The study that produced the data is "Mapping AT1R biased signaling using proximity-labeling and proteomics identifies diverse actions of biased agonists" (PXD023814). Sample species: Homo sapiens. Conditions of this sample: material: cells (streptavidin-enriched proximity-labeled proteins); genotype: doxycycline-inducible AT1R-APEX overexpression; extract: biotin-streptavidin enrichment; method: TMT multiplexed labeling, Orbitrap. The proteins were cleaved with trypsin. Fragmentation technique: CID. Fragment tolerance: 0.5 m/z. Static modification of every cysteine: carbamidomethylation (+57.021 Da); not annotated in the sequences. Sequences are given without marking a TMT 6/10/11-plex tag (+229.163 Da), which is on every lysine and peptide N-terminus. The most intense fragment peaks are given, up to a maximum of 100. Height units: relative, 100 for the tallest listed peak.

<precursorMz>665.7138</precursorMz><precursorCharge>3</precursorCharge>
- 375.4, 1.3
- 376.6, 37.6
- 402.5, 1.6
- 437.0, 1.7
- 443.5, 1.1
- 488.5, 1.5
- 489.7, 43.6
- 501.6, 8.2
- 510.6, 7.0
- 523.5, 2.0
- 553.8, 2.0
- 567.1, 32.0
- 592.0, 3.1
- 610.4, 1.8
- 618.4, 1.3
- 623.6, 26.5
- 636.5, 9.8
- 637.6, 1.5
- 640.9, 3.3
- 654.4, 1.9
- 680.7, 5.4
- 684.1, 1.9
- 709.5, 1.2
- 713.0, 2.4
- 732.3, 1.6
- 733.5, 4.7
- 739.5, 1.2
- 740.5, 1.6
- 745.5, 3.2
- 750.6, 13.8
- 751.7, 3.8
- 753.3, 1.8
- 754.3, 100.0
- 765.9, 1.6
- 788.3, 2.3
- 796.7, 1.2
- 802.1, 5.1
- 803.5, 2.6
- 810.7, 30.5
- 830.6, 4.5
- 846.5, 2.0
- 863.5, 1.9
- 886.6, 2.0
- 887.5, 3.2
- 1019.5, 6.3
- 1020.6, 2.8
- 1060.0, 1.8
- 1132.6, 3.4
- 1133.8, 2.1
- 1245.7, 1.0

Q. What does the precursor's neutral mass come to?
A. In daltons, 1994.120, from (m/z − 1.00728) × 3.

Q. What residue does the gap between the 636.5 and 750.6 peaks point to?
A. Gap 114.1: asparagine (N), residue mass 114.0.

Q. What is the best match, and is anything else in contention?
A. {"WMANASELLNFIK": "90%"}

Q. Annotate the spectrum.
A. y1 376.6; y3 636.5; y4 750.6; b5 803.5; b7 1019.5; b7++ 510.6; b8 1132.6; b8++ 567.1; b11++ 754.3; b12++ 810.7; y4-NH3 733.5; b7-H2O++ 501.6; b9++ or y9-H2O++ 623.6; y3 M+1 637.6; y4 M+1 751.7; b7 M+1 1020.6; b8 M+1 1133.8